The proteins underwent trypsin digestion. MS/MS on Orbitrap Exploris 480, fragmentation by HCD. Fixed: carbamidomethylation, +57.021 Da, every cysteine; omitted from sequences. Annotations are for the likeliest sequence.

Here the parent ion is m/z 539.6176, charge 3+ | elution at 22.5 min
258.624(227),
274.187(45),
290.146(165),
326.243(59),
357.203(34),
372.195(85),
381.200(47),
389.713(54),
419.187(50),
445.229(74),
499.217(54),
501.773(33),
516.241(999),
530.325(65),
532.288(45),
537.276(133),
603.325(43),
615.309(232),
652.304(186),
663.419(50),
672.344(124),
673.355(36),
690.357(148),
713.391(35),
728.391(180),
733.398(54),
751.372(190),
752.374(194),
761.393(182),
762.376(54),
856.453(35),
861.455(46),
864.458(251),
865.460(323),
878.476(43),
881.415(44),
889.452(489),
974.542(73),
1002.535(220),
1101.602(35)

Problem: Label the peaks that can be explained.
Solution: y4^2+ = 258.624 | y2 = 290.146 | b7-H2O^2+ = 372.195 | b7^2+ = 381.200 | y3 = 419.187 | b8^2+ = 445.229 | y4-NH3 = 499.217 | b9^2+ = 501.773 | y4 = 516.241 | b4 = 532.288 | b5 = 603.325 | y5 = 615.309 | b6-H2O = 672.344 | b6 = 690.357 | y6 = 728.391 | a7 = 733.398 | b7 = 761.393 | y7 = 856.453 | a8 = 861.455 | b8 = 889.452 | a9 = 974.542 | b9 = 1002.535 | b10 = 1101.602

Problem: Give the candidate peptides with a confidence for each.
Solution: FRIDASAQLVPEDR
Chance of being right: 0.99
Likely interfering peptide: VIIVDGASFR, charge 2, m/z 538.81; its peaks: b3 = 326.243 | y5 = 537.276 | y6 = 652.304 | y7 = 751.372 | y8 = 864.458